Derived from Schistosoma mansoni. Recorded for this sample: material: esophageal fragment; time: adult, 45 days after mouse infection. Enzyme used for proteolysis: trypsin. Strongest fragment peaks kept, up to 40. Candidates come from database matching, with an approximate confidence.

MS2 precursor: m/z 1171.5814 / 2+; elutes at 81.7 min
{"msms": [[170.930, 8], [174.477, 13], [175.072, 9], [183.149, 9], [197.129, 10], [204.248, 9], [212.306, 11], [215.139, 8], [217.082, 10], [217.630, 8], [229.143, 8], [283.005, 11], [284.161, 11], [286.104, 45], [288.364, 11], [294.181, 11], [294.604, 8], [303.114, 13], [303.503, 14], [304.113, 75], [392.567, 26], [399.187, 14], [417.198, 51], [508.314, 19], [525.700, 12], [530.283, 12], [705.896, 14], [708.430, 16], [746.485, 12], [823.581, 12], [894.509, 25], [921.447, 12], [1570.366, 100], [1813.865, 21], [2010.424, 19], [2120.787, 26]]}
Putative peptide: SSELIFEDQDNGLWTVTLFK
Posterior probability: 90%
Not ruled out: none in contention
Mods: none; Elemental formula: C107H160N24O35; Theoretical neutral mass: 2341.1478 Da; Mass error: +0.2 ppm; Share of listed intensity explained: 44%; Backbone bonds with an ion: 8 of 19; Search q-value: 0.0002; Source protein: V-type proton ATPase subunit C (A0A3Q0KVA0); Residues: 214-233; Protein's organism: Schistosoma mansoni
Assigned peaks:
294.181 y2
508.314 y4
708.430 y6
894.509 y7
175.072 b2
304.113 b3
417.198 b4
530.283 b5
286.104 b3-H2O
399.187 b4-H2O
197.129 internal-TL-H2O
215.139 internal-TL
217.082 internal-SE